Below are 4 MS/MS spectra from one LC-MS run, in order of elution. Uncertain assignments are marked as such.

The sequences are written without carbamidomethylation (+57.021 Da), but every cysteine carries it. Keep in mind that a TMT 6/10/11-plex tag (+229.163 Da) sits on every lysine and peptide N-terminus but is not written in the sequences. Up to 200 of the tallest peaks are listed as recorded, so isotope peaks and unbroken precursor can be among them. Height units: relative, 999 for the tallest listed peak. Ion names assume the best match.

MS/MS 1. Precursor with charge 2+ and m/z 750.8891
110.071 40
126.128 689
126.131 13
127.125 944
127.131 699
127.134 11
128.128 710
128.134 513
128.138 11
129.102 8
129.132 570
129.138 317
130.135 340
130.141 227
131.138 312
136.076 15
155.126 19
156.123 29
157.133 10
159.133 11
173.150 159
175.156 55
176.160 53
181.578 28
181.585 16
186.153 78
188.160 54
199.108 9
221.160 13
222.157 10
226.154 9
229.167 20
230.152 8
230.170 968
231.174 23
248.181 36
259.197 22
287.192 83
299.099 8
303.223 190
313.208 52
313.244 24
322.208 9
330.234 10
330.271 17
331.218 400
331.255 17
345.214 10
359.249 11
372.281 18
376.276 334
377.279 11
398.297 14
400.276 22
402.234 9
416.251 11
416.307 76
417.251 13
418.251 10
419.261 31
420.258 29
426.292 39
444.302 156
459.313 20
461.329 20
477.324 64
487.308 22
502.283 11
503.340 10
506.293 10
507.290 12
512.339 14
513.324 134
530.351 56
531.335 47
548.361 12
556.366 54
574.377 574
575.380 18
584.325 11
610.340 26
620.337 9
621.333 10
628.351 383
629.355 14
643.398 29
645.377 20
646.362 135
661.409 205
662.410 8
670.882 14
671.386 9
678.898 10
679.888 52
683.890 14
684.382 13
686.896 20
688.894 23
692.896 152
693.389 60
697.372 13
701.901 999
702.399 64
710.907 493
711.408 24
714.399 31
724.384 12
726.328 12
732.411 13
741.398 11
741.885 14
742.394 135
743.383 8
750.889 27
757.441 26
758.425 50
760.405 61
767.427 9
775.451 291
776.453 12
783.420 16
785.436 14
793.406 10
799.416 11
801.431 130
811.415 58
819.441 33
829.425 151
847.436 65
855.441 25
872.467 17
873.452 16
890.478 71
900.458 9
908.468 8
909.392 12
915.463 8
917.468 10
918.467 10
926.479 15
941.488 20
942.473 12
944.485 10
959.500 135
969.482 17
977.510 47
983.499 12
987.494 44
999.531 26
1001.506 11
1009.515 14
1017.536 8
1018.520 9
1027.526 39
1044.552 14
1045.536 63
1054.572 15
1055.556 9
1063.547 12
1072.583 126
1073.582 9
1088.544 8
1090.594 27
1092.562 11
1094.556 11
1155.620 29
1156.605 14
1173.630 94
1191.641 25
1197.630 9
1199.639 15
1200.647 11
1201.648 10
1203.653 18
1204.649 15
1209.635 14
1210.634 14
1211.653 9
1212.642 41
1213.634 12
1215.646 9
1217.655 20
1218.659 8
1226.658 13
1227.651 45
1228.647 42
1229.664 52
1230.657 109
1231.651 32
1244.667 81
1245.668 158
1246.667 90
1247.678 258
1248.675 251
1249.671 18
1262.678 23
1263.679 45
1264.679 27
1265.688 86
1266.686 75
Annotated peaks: 376.276: y1, 477.324: y2, 574.377: y3, 661.409: y4, 775.451: y5, 890.478: y6, 331.218: b1, 444.302: b2, 726.328: b4, 359.249: y1-NH3, 459.313: y2-H2O, 556.366: y3-H2O, 643.398: y4-H2O, 757.441: y5-H2O, 758.425: y5-NH3, 872.467: y6-H2O, 873.452: y6-NH3, 959.500: y7-H3PO4, 1072.583: y8-H3PO4, 426.292: b2-H2O, 513.324: b3-H3PO4, 628.351: b4-H3PO4, 742.394: b5-H3PO4, 829.425: b6-H3PO4, 909.392: b6-H2O, 926.479: b7-H3PO4, 1027.526: b8-H3PO4, 303.223: a1, 416.307: a2, 701.901: prec-H3PO4(2+), 741.885: prec-H2O(2+), 750.889: prec(2+), 199.108: int. PT, 230.170: whole tag, 126.128: reporter, 126.131: reporter, 127.125: reporter, 127.131: reporter, 127.134: reporter, 128.128: reporter, 128.134: reporter, 128.138: reporter, 129.132: reporter, 129.138: reporter, 130.135: reporter, 130.141: reporter, 131.138: reporter, 231.174: whole tag iso1, 377.279: y1 iso1, 575.380: y3 iso1, 629.355: b4-H3PO4 iso1, 662.410: y4 iso1, 702.399: prec-H3PO4(2+) iso1, 776.453: y5 iso1, 1073.582: y8-H3PO4 iso1
Call: TLS[+79.9663]DNSPTK
Certainty: secure
Alternative assignments: none close
Formula: C55[13C]8H108N13[15N]2O24P
Matched intensity: 69%
Cleavages seen: 8 of 8
Taxon: Plasmodium falciparum
Measured neutral mass: 1499.764 Da
Stretches of unproven order: none

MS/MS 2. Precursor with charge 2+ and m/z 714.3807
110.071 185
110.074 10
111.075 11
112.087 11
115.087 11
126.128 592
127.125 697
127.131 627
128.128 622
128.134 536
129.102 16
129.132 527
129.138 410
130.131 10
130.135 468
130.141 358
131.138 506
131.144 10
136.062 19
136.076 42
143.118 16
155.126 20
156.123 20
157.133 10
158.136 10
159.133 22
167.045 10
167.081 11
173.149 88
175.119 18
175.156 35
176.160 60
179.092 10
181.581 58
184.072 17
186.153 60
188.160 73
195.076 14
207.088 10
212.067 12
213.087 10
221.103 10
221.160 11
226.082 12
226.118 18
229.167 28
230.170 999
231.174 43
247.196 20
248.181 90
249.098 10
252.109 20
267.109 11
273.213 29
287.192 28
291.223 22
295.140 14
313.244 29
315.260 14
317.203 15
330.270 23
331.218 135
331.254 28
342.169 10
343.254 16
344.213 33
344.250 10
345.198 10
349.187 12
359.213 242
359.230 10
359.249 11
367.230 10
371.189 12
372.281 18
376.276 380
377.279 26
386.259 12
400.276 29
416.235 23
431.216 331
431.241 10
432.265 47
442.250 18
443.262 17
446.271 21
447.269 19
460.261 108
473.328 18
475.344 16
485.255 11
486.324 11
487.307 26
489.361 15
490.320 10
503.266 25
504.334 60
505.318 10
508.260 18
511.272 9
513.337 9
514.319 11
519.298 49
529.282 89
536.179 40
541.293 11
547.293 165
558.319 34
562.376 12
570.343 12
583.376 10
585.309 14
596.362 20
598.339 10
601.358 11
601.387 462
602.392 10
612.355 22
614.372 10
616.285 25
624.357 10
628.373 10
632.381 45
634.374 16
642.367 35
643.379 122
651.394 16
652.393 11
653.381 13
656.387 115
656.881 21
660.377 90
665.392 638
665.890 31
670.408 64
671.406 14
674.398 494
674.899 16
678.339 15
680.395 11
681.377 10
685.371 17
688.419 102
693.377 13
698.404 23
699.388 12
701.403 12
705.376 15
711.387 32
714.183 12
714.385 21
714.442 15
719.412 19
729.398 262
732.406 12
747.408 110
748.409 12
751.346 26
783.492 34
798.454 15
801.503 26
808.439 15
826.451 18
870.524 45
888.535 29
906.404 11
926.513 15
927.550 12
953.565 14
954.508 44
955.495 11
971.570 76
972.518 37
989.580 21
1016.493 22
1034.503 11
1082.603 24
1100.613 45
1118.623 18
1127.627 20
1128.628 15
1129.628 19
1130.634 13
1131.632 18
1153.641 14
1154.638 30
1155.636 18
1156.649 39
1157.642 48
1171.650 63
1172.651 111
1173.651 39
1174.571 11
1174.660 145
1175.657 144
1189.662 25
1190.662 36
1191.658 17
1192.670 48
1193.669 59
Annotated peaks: 376.276: y1, 504.334: y2, 601.387: y3, 359.213: b1, 460.261: b2, 547.293: b3, 660.377: b4, 359.249: y1-NH3, 486.324: y2-H2O, 487.307: y2-NH3, 583.376: y3-H2O, 670.408: y4-H3PO4, 783.492: y5-H3PO4, 870.524: y6-H3PO4, 971.570: y7-H3PO4, 442.250: b2-H2O, 529.282: b3-H2O, 642.367: b4-H2O, 729.398: b5-H3PO4, 826.451: b6-H3PO4, 954.508: b7-H3PO4, 331.218: a1, 432.265: a2, 519.298: a3, 632.381: a4, 665.392: prec-H3PO4(2+), 705.376: prec-H2O(2+), 714.385: prec(2+), 230.170: whole tag, 126.128: reporter, 127.125: reporter, 127.131: reporter, 128.128: reporter, 128.134: reporter, 129.132: reporter, 129.138: reporter, 130.131: reporter, 130.135: reporter, 130.141: reporter, 131.138: reporter, 131.144: reporter, 231.174: whole tag iso1, 377.279: y1 iso1, 602.392: y3 iso1, 665.890: prec-H3PO4(2+) iso1, 671.406: y4-H3PO4 iso1
Call: ETSLS[+79.9663]PQK
Certainty: secure
Alternative assignments: none close
Formula: C53[13C]8H105N12[15N]2O22P
Matched intensity: 67%
Cleavages seen: 7 of 7
Taxon: Plasmodium falciparum
Measured neutral mass: 1426.747 Da
Stretches of unproven order: none

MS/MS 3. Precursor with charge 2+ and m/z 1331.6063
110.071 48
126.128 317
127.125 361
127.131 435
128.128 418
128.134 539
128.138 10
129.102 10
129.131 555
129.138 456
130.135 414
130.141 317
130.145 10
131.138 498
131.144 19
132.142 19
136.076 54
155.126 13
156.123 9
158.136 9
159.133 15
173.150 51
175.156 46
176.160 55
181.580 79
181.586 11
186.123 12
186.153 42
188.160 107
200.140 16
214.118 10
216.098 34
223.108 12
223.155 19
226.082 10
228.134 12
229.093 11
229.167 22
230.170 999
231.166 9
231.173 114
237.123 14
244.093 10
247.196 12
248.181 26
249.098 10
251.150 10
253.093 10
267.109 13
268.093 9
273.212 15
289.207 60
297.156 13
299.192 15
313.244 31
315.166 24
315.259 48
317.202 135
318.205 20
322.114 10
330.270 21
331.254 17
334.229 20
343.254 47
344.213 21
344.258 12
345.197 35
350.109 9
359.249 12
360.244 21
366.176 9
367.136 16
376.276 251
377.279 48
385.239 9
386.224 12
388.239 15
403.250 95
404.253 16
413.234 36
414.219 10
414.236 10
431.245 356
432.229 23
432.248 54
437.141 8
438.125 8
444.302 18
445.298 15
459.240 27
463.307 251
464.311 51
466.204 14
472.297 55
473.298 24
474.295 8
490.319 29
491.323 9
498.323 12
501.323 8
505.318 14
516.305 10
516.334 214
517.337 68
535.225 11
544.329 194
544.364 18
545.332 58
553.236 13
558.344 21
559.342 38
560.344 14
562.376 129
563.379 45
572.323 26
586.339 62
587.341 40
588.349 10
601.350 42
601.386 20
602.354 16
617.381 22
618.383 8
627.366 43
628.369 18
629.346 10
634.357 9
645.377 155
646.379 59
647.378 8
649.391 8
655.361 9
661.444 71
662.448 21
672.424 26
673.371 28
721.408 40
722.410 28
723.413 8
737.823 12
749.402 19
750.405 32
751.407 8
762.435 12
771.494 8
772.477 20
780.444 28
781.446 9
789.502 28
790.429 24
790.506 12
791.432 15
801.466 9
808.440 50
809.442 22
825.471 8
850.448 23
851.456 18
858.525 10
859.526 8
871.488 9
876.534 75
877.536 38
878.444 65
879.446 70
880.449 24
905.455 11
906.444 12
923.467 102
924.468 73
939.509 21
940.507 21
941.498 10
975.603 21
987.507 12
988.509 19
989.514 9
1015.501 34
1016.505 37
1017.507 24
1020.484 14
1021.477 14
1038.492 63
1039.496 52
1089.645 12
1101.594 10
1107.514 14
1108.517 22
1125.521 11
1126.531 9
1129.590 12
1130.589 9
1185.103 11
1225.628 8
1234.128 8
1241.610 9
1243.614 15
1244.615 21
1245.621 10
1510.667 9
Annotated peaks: 376.276: y1, 463.307: y2, 562.376: y3, 661.444: y4, 789.502: y5, 876.534: y6, 975.603: y7, 1089.645: y8, 317.202: b1, 431.245: b2, 544.329: b3, 645.377: b4, 808.440: b5, 923.467: b6, 1038.492: b7, 359.249: y1-NH3, 445.298: y2-H2O, 544.364: y3-H2O, 771.494: y5-H2O, 772.477: y5-NH3, 858.525: y6-H2O, 413.234: b2-H2O, 414.219: b2-NH3, 627.366: b4-H2O, 790.429: b5-H2O, 905.455: b6-H2O, 906.444: b6-NH3, 1020.484: b7-H2O, 1107.514: b8-H3PO4, 289.207: a1, 403.250: a2, 516.334: a3, 617.381: a4, 780.444: a5, 186.123: int. NV-CO, 200.140: int. NI-CO, 214.118: int. NV, 216.098: int. SQ, 228.134: int. NI, 229.093: int. NN, 297.156: int. VSQ-H2O, 315.166: int. VSQ, 414.236: int. VSQV, 136.076: immonium Y, 230.170: whole tag, 126.128: reporter, 127.125: reporter, 127.131: reporter, 128.128: reporter, 128.134: reporter, 128.138: reporter, 129.131: reporter, 129.138: reporter, 130.135: reporter, 130.141: reporter, 130.145: reporter, 131.138: reporter, 131.144: reporter, 132.142: reporter iso1, 231.173: whole tag iso1, 318.205: b1 iso1, 377.279: y1 iso1, 404.253: a2 iso1, 432.248: b2 iso1, 464.311: y2 iso1, 517.337: a3 iso1, 545.332: b3 iso1, 563.379: y3 iso1, 618.383: a4 iso1, 628.369: b4-H2O iso1, 646.379: b4 iso1, 647.378: b4 iso2, 662.448: y4 iso1, 781.446: a5 iso1, 790.506: y5 iso1, 791.432: b5-H2O iso1, 809.442: b5 iso1, 859.526: y6-H2O iso1, 877.536: y6 iso1, 924.468: b6 iso1, 1039.496: b7 iso1
Call: SNITYDDS[+79.9663]SS[+79.9663]NNVSQVVSK
Certainty: uncertain
Alternative assignments: SNITYDDS[+79.9663]S[+79.9663]SNNVSQVVSK (uncertain); SNITYDDSS[+79.9663]S[+79.9663]NNVSQVVSK (outside chance)
Too few site-determining ions to place the modification firmly.
Taxon: Plasmodium falciparum
Measured neutral mass: 2661.198 Da

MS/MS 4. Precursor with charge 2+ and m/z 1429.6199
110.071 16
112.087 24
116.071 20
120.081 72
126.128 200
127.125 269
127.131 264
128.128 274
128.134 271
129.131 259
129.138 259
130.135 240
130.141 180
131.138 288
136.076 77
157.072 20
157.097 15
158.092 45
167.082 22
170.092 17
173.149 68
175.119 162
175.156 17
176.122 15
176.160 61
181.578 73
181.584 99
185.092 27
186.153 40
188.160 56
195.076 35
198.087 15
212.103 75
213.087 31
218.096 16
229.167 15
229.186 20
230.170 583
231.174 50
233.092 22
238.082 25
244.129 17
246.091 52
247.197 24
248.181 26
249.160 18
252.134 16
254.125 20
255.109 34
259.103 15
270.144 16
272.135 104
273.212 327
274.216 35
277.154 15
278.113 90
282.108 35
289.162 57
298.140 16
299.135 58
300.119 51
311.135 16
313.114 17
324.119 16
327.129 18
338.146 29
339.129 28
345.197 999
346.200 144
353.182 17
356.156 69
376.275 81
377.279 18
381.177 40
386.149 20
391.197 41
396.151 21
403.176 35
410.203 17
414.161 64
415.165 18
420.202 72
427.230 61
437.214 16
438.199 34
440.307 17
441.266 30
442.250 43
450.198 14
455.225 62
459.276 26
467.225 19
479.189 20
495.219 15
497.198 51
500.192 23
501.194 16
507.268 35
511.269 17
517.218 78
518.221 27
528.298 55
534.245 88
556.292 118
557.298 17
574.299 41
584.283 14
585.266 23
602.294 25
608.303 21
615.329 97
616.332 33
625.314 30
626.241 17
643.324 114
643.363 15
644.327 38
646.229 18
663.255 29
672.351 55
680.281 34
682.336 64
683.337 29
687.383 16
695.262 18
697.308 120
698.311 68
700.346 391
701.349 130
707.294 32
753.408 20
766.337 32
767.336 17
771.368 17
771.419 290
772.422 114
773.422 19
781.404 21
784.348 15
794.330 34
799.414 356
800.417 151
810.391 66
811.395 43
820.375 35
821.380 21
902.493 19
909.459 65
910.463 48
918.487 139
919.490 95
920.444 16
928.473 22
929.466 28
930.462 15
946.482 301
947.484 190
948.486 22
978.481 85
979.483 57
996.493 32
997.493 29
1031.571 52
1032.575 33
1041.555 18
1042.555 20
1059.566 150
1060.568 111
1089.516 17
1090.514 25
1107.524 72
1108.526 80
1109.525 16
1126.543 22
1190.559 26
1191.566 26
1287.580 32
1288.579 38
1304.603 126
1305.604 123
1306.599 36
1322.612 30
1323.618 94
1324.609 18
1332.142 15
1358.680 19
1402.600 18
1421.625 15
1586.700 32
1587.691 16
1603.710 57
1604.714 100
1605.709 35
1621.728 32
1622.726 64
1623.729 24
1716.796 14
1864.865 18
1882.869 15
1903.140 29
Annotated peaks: 175.119: y1, 289.162: y2, 420.202: y3, 534.245: y4, 697.308: y5, 810.391: y6, 909.459: y7, 345.197: b1, 442.250: b2, 556.292: b3, 643.324: b4, 700.346: b5, 799.414: b6, 946.482: b7, 1059.566: b8, 1323.618: b10, 158.092: y1-NH3, 272.135: y2-NH3, 403.176: y3-NH3, 517.218: y4-NH3, 680.281: y5-NH3, 978.481: y8-H3PO4, 1107.524: y9-H3PO4, 1322.612: y11-H3PO4, 625.314: b4-H2O, 682.336: b5-H2O, 781.404: b6-H2O, 928.473: b7-H2O, 1041.555: b8-H2O, 1421.625: b11-NH3, 528.298: a3, 615.329: a4, 672.351: a5, 771.419: a6, 918.487: a7, 1031.571: a8, 157.097: int. GV, 212.103: int. PN, 218.096: int. NM-CO, 244.129: int. SGV, 246.091: int. NM, 249.160: int. IY-CO, 259.103: int. NSG, 277.154: int. IY, 278.113: int. YN, 299.135: int. PNS, 356.156: int. PNSG, 391.197: int. IYN, 455.225: int. PNSGV, 602.294: int. PNSGVF, 112.087: immonium R-NH3, 120.081: immonium F, 136.076: immonium Y, 230.170: whole tag, 126.128: reporter, 127.125: reporter, 127.131: reporter, 128.128: reporter, 128.134: reporter, 129.131: reporter, 129.138: reporter, 130.135: reporter, 130.141: reporter, 131.138: reporter, 176.122: y1 iso1, 231.174: whole tag iso1, 346.200: b1 iso1, 518.221: y4-NH3 iso1, 557.298: b3 iso1, 616.332: a4 iso1, 644.327: b4 iso1, 683.337: b5-H2O iso1, 698.311: y5 iso1, 701.349: b5 iso1, 772.422: a6 iso1, 773.422: a6 iso2, 800.417: b6 iso1, 811.395: y6 iso1, 910.463: y7 iso1, 919.490: a7 iso1, 947.484: b7 iso1, 948.486: b7 iso2, 979.483: y8-H3PO4 iso1, 1032.575: a8 iso1, 1042.555: b8-H2O iso1, 1060.568: b8 iso1, 1108.526: y9-H3PO4 iso1, 1109.525: y9-H3PO4 iso2
Call: DPNSGVFLPS[+79.9663]DNTES[+79.9663]VIYNMNR
Certainty: favoured
Alternative assignments: DPNSGVFLPS[+79.9663]DNT[+79.9663]ESVIYNMNR (outside chance)
Too few site-determining ions to place the modification firmly.
Taxon: Plasmodium falciparum
Measured neutral mass: 2857.225 Da

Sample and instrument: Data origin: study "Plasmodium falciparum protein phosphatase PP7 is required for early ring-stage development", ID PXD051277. The material is from Plasmodium falciparum 3D7. Cleaved with trypsin. Setup: Orbitrap Eclipse, HCD.